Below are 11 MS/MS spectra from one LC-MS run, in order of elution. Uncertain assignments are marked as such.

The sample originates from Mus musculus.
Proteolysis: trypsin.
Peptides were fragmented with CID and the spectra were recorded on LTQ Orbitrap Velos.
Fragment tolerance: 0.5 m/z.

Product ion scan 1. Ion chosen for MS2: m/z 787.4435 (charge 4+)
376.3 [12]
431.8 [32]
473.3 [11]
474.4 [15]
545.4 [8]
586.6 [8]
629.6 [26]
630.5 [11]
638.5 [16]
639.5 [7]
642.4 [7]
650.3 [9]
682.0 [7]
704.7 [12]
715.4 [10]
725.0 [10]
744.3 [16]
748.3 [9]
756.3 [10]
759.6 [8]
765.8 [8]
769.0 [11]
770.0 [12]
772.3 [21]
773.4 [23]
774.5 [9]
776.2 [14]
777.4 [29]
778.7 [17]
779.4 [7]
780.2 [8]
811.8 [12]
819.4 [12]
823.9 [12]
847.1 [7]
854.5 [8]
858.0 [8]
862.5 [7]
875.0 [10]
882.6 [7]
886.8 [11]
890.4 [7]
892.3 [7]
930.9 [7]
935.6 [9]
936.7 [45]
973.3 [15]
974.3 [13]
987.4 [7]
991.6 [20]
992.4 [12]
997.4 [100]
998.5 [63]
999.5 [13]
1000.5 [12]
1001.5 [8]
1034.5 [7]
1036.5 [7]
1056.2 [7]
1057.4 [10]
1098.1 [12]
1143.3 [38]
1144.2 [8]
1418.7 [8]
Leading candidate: (tmt)-NELESYAYSLK(tmt)N(deam)QIGDK(tmt)EK(tmt) - high, 90% / (tmt)-NELESYAYSLK(tmt)NQ(deam)IGDK(tmt)EK(tmt) - very low, 5%
Modifications: a TMT 6/10/11-plex tag on the N-terminus, a TMT 6/10/11-plex tag on K11, deamidation on N12, a TMT 6/10/11-plex tag on K17 and a TMT 6/10/11-plex tag on K19 | Explained intensity: 31% | Order not shown by the fragments: S5-A7, L10-N12, Q13-I14, G15-D16, K17-E18
Annotated peaks for the leading candidate: 376.3 y1, 431.8 y3^2, 473.3 b2, 586.6 b3, 638.5 y7^2, 650.3 y11^3, 704.7 y12^3, 715.4 b4, 811.8 y15^3, 862.5 y3, 892.3 y17^3, 930.9 y10^2, 935.6 y18^3, 936.7 b12^2, 991.6 b13-H2O^2, 1034.5 y5, 1036.5 b7, 1056.2 y12^2, 1057.4 b14^2, 1143.3 b16^2

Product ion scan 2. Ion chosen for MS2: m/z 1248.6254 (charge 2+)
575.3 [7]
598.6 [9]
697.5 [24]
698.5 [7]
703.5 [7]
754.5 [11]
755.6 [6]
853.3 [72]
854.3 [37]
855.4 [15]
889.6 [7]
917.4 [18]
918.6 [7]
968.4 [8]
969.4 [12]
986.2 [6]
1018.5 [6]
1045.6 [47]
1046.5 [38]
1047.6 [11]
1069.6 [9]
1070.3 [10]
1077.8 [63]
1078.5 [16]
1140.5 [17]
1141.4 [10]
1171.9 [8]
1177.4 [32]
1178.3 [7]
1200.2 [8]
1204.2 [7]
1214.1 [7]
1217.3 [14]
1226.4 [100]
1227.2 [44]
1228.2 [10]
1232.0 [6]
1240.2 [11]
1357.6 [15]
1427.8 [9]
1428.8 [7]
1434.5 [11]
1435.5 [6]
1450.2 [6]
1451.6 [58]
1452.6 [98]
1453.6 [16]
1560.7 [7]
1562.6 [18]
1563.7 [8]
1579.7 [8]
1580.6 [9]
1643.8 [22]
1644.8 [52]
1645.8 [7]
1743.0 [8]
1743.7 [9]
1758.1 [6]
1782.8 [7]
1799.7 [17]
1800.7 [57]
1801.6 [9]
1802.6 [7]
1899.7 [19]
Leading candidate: (tmt)-IPSAVGYQPTLATDMGTMQ(deam)ER - high, 90%
Modifications: a TMT 6/10/11-plex tag on the N-terminus and deamidation on Q19 | Explained intensity: 47% | Order not shown by the fragments: P2-A4, P9-L11, M15-R21
Annotated peaks: 598.6 b4, 697.5 b5, 698.5 b5 13C, 754.5 b6, 755.6 b6 13C, 853.3 y7, 854.3 y7 13C, 889.6 a7, 917.4 b7, 918.6 b7 13C, 968.4 y8, 1045.6 b8, 1046.5 b8 13C, 1069.6 y9, 1077.8 y20^2, 1140.5 y10, 1141.4 y10 13C, 1427.8 b12, 1428.8 b12 13C, 1434.5 y13-NH3, 1435.5 y13-NH3 13C, 1451.6 y13, 1562.6 y14-NH3, 1563.7 y14-NH3 13C, 1579.7 y14, 1580.6 y14 13C, 1643.8 b14, 1743.0 y15, 1782.8 y16-NH3, 1799.7 y16

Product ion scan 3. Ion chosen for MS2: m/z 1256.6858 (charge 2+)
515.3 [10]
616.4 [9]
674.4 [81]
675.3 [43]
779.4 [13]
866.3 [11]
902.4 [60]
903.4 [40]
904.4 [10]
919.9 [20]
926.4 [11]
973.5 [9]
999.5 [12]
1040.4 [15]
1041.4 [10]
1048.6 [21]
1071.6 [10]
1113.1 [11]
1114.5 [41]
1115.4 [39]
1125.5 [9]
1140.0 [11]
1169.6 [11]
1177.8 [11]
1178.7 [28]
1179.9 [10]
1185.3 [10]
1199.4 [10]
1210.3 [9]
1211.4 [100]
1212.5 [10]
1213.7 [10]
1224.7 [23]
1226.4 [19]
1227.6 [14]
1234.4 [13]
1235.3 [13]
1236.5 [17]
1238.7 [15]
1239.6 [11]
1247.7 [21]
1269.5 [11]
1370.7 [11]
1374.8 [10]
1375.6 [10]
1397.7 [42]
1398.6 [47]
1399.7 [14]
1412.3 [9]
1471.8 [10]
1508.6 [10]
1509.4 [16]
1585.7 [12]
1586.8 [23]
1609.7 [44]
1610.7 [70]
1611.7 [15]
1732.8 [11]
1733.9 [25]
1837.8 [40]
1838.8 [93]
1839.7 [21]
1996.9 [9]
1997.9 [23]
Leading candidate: (tmt)-WVTYFNK(tmt)PDIDAWELR picked at isotope +1 - high, 95%
Modifications: a TMT 6/10/11-plex tag on the N-terminus and a TMT 6/10/11-plex tag on K7 | Explained intensity: 37% | Order not shown by the fragments: P8-D9, I10-D11, A12-R16
Annotated peaks: 515.3 b2, 616.4 b3, 674.4 y5, 675.3 y5 13C, 779.4 b4, 902.4 y7, 903.4 y7 13C, 926.4 b5, 999.5 y8-H2O or y14^2, 1040.4 b6, 1041.4 b6 13C, 1048.6 y15^2, 1114.5 y9, 1397.7 b7, 1471.8 y10, 1585.7 y11, 1609.7 b9, 1732.8 y12, 1837.8 b11, 1996.9 y14

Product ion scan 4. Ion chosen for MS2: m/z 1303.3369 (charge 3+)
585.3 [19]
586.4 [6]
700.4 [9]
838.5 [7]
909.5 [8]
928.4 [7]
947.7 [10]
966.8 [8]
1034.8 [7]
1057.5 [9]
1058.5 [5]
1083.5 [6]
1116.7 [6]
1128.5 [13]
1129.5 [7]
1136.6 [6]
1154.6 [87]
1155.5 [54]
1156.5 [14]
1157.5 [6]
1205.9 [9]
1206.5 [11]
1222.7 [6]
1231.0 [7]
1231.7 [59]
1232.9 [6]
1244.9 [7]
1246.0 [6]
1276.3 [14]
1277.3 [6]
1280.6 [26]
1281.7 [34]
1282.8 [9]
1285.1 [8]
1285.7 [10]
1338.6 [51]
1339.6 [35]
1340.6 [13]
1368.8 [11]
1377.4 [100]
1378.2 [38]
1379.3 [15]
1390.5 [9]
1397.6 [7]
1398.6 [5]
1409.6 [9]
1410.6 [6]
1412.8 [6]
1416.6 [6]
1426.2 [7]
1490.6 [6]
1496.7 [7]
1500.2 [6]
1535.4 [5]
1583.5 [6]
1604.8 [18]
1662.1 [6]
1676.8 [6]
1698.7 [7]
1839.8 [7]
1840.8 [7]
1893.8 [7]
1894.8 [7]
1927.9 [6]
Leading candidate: (tmt)-AEPTPLASSAPPAGSLYSSPVN(deam)SSAPLAEDIDPELAR - moderate, 80% / (tmt)-AEPTPLASSAPPAGSLYSSPVNSSAPLAEDIDPELAR picked at isotope +1 - very low, 10%
Annotated peaks for the leading candidate: 585.3 y5, 586.4 y5 13C, 700.4 y6, 838.5 b6, 909.5 b7, 928.4 y8, 947.7 y18^2, 1057.5 y9, 1058.5 y9 13C, 1083.5 b9, 1116.7 y21^2, 1128.5 y10, 1129.5 y10 13C, 1136.6 b10-H2O, 1154.6 b10, 1155.5 b10 13C, 1206.5 b23^2, 1280.6 y25^2, 1285.7 b25^2, 1338.6 y12, 1339.6 y12 13C, 1368.8 y27-H2O^2, 1377.4 y27^2, 1390.5 b27^2, 1409.6 y13, 1410.6 y13 13C, 1426.2 b28^2, 1496.7 y14, 1500.2 y30^2, 1604.8 b31^2, 1676.8 b16, 1698.7 y16, 1839.8 b17, 1840.8 b17 13C

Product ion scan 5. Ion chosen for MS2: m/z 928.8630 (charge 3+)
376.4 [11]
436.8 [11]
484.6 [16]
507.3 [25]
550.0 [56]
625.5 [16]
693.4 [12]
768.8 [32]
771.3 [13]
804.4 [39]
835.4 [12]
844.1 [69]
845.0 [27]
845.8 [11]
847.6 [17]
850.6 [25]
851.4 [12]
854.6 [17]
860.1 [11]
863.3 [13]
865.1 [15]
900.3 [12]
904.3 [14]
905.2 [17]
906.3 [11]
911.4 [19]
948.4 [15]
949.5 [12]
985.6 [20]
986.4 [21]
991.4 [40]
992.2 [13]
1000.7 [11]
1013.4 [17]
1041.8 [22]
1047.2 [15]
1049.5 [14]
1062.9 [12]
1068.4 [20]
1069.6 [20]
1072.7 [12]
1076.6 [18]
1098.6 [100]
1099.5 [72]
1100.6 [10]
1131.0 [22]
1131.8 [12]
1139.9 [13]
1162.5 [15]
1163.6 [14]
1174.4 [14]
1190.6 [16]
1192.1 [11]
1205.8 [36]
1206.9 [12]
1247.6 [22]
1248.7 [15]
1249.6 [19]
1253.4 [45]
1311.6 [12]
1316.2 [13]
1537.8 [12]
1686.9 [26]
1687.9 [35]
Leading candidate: (tmt)-GGVQTVTLIPGDGIGPEISASVMK(tmt) - high, 90%
Modifications: a TMT 6/10/11-plex tag on the N-terminus and a TMT 6/10/11-plex tag on K24 | Explained intensity: 38% | Specificity: one end was not made by the enzyme | Order not shown by the fragments: G2-L8, P10-I14, P16-I18, S19-A20, S21-V22
Annotated peaks: 376.4 y1, 507.3 y2, 550.0 b9^2, 693.4 y4, 844.1 y15^2, 851.4 y6, 985.6 b8, 1076.6 y8-NH3, 1098.6 b9, 1099.5 b9 13C, 1139.9 b22^2, 1190.6 y9, 1247.6 y10, 1248.7 y10 13C, 1249.6 y23^2, 1537.8 b14, 1686.9 y15

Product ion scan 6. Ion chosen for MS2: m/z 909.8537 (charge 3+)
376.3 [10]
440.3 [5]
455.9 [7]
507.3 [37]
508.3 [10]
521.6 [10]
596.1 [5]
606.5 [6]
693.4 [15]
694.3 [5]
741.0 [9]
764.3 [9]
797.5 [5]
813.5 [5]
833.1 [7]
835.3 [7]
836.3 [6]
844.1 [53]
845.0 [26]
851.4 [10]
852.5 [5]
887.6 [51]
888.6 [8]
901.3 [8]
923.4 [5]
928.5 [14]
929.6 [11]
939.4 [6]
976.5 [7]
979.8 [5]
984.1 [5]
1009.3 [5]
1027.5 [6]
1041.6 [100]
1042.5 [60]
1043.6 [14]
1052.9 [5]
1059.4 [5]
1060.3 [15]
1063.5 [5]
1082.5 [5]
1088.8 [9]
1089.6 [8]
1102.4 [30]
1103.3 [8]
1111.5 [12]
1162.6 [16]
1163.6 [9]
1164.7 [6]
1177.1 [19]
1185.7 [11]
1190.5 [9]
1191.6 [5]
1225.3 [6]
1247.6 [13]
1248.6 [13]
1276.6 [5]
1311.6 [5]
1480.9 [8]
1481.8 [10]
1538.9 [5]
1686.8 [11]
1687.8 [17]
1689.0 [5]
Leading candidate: (tmt)-GVQTVTLIPGDGIGPEISASVMK(tmt) - high, 90%
Modifications: a TMT 6/10/11-plex tag on the N-terminus and a TMT 6/10/11-plex tag on K23 | Explained intensity: 52% | Specificity: one end was not made by the enzyme | Order not shown by the fragments: G1-L7, P9-I13, P15-I17, S20-V21
Annotated peaks: 376.3 y1, 507.3 y2, 508.3 y2 13C, 693.4 y4, 694.3 y4 13C, 741.0 b13^2, 764.3 y5, 797.5 b6-H2O, 844.1 y15^2, 851.4 y6, 852.5 y6 13C, 928.5 b7, 1041.6 b8, 1042.5 b8 13C, 1111.5 b21^2, 1162.6 y21-H2O^2, 1177.1 b22^2, 1190.5 y9, 1191.6 y9 13C, 1247.6 y10, 1480.9 b13, 1686.8 y15

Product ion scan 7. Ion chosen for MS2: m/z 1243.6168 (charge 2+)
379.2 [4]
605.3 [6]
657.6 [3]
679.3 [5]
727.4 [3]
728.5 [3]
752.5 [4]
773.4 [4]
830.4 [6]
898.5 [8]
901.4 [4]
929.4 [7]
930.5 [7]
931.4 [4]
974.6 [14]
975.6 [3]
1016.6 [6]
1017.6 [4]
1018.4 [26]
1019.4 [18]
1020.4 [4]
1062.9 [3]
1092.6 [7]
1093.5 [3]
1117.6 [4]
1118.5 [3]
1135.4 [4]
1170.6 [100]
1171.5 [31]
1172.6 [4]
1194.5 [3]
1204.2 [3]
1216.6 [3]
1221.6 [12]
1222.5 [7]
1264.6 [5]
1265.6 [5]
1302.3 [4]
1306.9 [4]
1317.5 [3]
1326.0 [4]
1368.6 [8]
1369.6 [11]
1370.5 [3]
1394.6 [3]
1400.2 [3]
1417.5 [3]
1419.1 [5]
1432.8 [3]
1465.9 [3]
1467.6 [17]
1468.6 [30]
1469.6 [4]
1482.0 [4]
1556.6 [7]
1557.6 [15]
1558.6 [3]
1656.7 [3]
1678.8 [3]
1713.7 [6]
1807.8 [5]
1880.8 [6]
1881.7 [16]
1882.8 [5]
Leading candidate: (tmt)-FC(nem)PAGVYEFVPLEQGDGFR picked at isotope +1 - very high, 98%
Modifications: a TMT 6/10/11-plex tag on the N-terminus and N-ethylmaleimide on C2 | Explained intensity: 31% | Order not shown by the fragments: F1-C2, P3-A4, P11-E13, Q14-D16, G17-R19
Annotated peaks: 379.2 y3, 605.3 b2, 679.3 y6, 773.4 b4, 830.4 b5, 901.4 a6, 929.4 b6, 1018.4 y9, 1019.4 y9 13C, 1092.6 b7, 1093.5 b7 13C, 1117.6 y10, 1118.5 y10 13C, 1221.6 b8, 1222.5 b8 13C, 1264.6 y11, 1368.6 b9, 1467.6 b10, 1556.6 y13, 1880.8 y17

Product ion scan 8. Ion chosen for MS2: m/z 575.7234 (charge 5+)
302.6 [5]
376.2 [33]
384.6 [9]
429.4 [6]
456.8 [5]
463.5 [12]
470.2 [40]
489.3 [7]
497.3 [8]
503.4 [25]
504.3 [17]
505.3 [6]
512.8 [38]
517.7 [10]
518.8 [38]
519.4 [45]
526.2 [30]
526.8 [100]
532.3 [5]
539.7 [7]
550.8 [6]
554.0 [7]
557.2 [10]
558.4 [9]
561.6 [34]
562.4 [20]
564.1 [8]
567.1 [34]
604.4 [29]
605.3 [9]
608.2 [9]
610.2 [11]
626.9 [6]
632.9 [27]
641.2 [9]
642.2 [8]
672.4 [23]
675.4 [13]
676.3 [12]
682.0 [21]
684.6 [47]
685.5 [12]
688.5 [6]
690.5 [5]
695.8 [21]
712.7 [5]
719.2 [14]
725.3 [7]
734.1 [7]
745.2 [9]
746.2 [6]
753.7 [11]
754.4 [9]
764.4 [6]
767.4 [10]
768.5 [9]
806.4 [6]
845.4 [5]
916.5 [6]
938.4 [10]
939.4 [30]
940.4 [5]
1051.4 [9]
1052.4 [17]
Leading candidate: (tmt)-NFYGGNGIVGAQVPLGAGIALAC(nem)K(tmt) picked at isotope +1 - high, 90%
Modifications: a TMT 6/10/11-plex tag on the N-terminus, N-ethylmaleimide on C23 and a TMT 6/10/11-plex tag on K24 | Explained intensity: 30% | Order not shown by the fragments: N1-G7, V9-Q12, P14-G16, A17-L21
Annotated peaks: 302.6 y2^2, 376.2 y1, 526.8 b8^2, 550.8 y8^2, 604.4 y2, 605.3 y2 13C, 675.4 y3, 684.6 y11^2, 734.1 y12^2, 753.7 b13^2, 939.4 b7, 940.4 b7 13C, 1052.4 b8

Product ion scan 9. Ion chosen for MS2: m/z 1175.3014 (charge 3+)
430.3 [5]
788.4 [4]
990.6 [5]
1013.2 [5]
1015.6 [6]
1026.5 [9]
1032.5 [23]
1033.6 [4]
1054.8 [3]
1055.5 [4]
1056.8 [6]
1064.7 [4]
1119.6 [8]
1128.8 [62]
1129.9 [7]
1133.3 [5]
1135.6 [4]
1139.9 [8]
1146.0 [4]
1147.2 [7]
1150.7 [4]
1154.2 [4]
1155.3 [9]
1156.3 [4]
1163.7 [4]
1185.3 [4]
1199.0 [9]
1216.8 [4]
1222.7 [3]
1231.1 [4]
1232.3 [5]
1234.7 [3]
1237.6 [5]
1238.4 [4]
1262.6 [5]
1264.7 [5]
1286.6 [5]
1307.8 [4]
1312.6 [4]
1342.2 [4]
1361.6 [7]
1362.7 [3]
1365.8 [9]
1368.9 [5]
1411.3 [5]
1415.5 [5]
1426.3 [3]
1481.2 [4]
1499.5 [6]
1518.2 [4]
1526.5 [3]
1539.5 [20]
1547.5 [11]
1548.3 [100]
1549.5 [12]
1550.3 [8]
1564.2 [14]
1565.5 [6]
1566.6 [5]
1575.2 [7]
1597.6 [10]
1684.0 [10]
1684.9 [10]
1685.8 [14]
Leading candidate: (tmt)-TVPPAVTGVTFLSGGQSEEEASINLNAINK(tmt) and a sodium ion in place of a proton (+21.982 Da), position not fixed by the fragments - low, 40%
Annotated peaks: 430.3 b2, 788.4 y5, 1013.2 y17^2, 1015.6 y7, 1056.8 y18^2, 1119.6 b20^2, 1128.8 y8, 1129.9 y8 13C, 1155.3 b21^2, 1199.0 b22^2, 1365.8 y24^2, 1368.9 b25^2, 1415.5 y25^2, 1499.5 y27^2, 1547.5 y28^2, 1597.6 y29^2

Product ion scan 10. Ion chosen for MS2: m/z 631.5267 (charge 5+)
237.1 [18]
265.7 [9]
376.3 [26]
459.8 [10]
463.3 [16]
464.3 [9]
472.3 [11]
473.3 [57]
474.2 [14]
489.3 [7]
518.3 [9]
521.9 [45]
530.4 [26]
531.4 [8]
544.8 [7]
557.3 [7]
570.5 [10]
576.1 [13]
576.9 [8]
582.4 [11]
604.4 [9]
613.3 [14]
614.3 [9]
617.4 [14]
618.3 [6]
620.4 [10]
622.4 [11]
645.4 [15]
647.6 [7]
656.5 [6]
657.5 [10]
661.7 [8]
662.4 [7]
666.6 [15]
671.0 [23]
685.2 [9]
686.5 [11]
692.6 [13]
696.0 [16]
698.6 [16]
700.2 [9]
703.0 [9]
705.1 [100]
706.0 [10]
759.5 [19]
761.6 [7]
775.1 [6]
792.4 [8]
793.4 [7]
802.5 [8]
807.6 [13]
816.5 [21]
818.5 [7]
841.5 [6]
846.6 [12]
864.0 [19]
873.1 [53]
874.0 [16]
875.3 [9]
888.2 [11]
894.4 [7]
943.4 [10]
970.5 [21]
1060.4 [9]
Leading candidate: (tmt)-C(nem)ELSSSVQTDINLPYLTMDASGPK(tmt) picked at isotope +1 - very high, 99%
Modifications: a TMT 6/10/11-plex tag on the N-terminus, N-ethylmaleimide on C1 and a TMT 6/10/11-plex tag on K24 | Explained intensity: 45% | Order not shown by the fragments: C1-I11, Y15-L16, T17-A20
Annotated peaks: 237.1 y2^2, 265.7 y3^2, 376.3 y1, 473.3 y2, 474.2 y2 13C, 518.3 y8^2, 530.4 y3, 531.4 y3 13C, 617.4 y4, 618.3 y4 13C, 656.5 y10^2, 705.1 y11^2, 761.6 y12^2, 807.6 b12-H2O^2, 816.5 b12^2, 818.5 y13^2, 864.0 b13-H2O^2, 873.1 b13^2, 943.4 b6-H2O

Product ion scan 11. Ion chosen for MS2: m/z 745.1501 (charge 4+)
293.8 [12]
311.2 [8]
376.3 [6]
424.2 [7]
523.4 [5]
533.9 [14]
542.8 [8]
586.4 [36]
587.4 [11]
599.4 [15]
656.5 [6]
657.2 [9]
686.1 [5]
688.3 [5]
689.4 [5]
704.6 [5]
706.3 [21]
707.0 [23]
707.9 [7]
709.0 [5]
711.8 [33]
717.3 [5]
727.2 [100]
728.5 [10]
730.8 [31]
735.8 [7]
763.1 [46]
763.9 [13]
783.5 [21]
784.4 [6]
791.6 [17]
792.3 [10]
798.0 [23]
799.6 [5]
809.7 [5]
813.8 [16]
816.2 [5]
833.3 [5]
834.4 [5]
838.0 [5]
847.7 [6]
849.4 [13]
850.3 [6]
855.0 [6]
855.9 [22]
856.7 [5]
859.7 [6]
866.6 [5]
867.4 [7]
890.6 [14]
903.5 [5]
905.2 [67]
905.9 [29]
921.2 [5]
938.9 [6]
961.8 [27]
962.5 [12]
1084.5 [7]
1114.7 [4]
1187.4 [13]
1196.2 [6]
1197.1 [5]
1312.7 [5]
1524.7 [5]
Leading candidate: (tmt)-FLTDQSYIDVLPEFQDSYPIK(tmt) picked at isotope +1 - very high, 99%
Modifications: a TMT 6/10/11-plex tag on the N-terminus and a TMT 6/10/11-plex tag on K21 | Explained intensity: 40% | Order not shown by the fragments: F1-Q5, S6-Y7, P12-S17, P19-I20
Annotated peaks: 293.8 y3^2, 376.3 y1, 586.4 y3, 587.4 y3 13C, 599.4 b8^2, 657.2 b9^2, 706.3 b4 or b10^2, 727.2 y10^2, 763.1 b11^2, 783.5 y11^2, 834.4 b5, 890.6 y13^2, 903.5 b6-H2O, 1084.5 b7, 1114.7 b17^2, 1187.4 b18-H2O^2, 1196.2 b18^2, 1312.7 b9, 1524.7 b11